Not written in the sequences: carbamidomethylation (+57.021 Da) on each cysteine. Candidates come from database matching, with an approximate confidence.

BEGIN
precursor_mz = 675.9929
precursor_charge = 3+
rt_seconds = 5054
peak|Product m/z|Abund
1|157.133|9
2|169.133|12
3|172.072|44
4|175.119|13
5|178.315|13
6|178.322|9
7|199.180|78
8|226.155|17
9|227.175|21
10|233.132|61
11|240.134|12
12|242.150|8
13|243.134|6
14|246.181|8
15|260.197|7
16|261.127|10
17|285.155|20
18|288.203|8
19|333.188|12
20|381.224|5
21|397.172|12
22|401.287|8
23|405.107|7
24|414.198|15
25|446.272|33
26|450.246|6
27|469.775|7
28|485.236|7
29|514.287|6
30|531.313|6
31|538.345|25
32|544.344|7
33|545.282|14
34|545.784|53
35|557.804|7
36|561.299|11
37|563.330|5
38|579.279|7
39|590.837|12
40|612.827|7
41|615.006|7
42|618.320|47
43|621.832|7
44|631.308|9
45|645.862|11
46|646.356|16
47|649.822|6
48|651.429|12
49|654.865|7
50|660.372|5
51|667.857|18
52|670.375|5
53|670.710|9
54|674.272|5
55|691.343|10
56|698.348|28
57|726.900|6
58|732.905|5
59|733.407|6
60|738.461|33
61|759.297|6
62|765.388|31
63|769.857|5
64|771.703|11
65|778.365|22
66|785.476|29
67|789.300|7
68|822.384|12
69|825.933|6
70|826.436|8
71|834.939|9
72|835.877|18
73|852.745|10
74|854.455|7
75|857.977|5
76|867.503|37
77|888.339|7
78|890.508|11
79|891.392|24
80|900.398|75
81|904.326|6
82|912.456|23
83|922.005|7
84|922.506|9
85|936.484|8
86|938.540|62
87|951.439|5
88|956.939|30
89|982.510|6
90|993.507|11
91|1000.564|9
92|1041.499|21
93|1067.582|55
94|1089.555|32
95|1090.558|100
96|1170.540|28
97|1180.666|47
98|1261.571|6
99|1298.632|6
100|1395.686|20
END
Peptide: IIEDCPKEEFFGDISAR
Reliability: 99%
Alternatives: -
Mods: only the fixed ones; Calculated monoisotopic mass: 2024.9513 Da; Error: +2.7 ppm; Matched intensity: 34%; Residues the ladder does not order: S15-A16
Peaks accounted for: a2 = 199.18, y15^2 = 900.40, y6 = 618.32, y4 = 446.27, y7 = 765.39, y16^2 = 956.94, y10 = 1170.54, y12^2 = 698.35, y15-H2O^2 = 891.39, y8 = 912.46, y13^2 = 778.37, y9 = 1041.50, b2 = 227.18, y12 = 1395.69, y14^2 = 835.88, y1 = 175.12, y3 = 333.19, y5 = 561.30, int(PKEEF) = 631.31, int(EDC) = 405.11, y11 = 1298.63, b10 = 1261.57, y11^2 = 649.82, y13-NH3^2 = 769.86

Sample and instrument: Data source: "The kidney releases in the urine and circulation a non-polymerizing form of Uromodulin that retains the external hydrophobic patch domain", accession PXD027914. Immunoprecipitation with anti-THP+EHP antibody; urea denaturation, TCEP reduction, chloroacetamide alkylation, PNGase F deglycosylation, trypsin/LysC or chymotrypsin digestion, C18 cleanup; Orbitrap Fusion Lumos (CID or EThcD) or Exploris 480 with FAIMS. Conditions of this sample: organism: Homo sapiens; method: Orbitrap Fusion Lumos, trypsin digest, EThcD. The protein sample was treated with trypsin for digestion. Fragmentation mode: HCD.